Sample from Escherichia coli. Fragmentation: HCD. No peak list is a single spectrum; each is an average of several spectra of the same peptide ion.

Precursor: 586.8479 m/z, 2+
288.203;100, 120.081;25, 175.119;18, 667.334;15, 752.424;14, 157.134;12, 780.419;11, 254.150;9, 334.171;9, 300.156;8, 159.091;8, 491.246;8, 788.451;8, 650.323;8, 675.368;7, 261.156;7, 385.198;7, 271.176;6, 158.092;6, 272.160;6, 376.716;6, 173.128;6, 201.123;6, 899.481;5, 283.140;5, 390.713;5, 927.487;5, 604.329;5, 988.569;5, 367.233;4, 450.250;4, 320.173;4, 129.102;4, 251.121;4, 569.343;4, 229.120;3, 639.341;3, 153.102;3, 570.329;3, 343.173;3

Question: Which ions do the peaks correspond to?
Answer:
- 129.102: y1-H2O
- 157.134: a2
- 254.150: b3-H2O
- 261.156: y2
- 272.160: b3
- 367.233: b4-H2O
- 491.246: y4
- 604.329: y5
- 675.368: y6
- 788.451: y7
- 988.569: y9

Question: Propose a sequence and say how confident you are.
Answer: IASILAITENK
P(correct): 0.99
Alternative assignments: none found